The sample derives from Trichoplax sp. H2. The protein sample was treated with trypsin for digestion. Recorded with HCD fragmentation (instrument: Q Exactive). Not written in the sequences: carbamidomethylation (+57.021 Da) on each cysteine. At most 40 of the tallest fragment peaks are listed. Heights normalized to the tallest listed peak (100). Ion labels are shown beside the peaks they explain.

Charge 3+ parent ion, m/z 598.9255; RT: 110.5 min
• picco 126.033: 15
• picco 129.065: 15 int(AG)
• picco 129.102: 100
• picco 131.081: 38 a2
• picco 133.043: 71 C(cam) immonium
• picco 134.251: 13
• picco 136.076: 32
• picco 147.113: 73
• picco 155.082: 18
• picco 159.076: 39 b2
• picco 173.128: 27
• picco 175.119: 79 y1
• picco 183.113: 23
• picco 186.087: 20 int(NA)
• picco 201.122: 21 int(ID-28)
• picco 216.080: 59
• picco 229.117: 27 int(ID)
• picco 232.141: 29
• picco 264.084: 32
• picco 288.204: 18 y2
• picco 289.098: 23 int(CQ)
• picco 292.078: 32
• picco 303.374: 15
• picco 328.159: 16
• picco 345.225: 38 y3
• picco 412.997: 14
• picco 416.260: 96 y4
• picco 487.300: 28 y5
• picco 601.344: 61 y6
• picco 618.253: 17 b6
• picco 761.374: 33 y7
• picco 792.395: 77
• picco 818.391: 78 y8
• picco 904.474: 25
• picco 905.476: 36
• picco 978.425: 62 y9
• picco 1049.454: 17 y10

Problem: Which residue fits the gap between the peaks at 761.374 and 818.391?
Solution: The residue matching the gap of 57.017 is glycine (G), residue mass 57.021.

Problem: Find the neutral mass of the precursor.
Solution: With 1.00728 as the proton mass, (m/z − 1.00728) × 3 = 1793.755 Da.

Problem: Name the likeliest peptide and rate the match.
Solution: SAIDACQACGCNAAGIR (prob. 99%)

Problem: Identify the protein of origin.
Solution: Uncharacterized protein (TRIADDRAFT_27868, B3S235, Trichoplax adhaerens), residues 379 to 395.

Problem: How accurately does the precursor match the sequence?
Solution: Calculation gives m/z 598.9275, hence an error of -3.4 ppm.